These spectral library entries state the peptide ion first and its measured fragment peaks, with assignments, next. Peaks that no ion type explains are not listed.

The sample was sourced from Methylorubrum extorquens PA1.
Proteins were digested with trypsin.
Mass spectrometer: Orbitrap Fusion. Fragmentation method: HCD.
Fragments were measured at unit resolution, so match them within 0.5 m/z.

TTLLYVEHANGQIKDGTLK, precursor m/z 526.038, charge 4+
129.11  13% [y1-H2O]
136.08  25% [imm(Y)]
147.14  9% [y1]
175.12  37% [a2]
185.14  16% [b2-H2O]
203.13  31% [b2]
267.14  9% [y5++]
298.29  17% [b3-H2O]
400.36  7% [y4-H2O]
418.33  5% [y4]
480.51  4% [y9++]
504.03  17% [y14+++]
533.18  7% [y5]
558.56  100% [y15+++]
572.79  20% [y11++]
596.26  54% [y16+++]
600.43  8% [b11++]
641.42  46% [y12++]
661.41  20% [y6]
662.46  8% [y6 M+1]
706.06  43% [y13++]
755.64  45% [y14++]
774.48  16% [y7]
837.28  85% [y15++]
893.67  20% [y16++]
1144.84  5% [y11]
P(correct): 99%